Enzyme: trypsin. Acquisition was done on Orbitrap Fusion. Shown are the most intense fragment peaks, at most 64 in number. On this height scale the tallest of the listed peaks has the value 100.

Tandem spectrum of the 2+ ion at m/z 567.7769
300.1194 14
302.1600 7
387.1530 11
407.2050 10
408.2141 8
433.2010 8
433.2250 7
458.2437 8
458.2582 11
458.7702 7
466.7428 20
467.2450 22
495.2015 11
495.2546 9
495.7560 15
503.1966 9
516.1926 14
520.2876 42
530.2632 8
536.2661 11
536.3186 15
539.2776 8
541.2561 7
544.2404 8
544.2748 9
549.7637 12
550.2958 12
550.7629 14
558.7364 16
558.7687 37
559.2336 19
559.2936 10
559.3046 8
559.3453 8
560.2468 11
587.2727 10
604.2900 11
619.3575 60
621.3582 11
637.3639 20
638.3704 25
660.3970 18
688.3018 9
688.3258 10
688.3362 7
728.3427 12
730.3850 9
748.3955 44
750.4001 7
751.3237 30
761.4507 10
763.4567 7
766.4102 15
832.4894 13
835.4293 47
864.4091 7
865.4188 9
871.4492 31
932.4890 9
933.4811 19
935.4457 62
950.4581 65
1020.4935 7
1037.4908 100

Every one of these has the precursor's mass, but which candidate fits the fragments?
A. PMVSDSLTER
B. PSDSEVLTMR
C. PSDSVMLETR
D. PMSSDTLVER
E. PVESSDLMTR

(B)
Count of matched b and y ions: 1 for A, 11 for B, 6 for C, 1 for D and 4 for E.

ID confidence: firm
Identified fragments:
- 407.2050: y3 +TMR
- 520.2876: y4 +L
- 619.3575: y5 +V
- 748.3955: y6 +E
- 835.4293: y7 +S
- 950.4581: y8 +D
- 1037.4908: y9 +S
- 300.1194: b3 +PSD
- 387.1530: b4 +S
- 516.1926: b5 +E
- 728.3427: b7 +VL
- 730.3850: y6-H2O
- 558.7687: precursor-H2O^2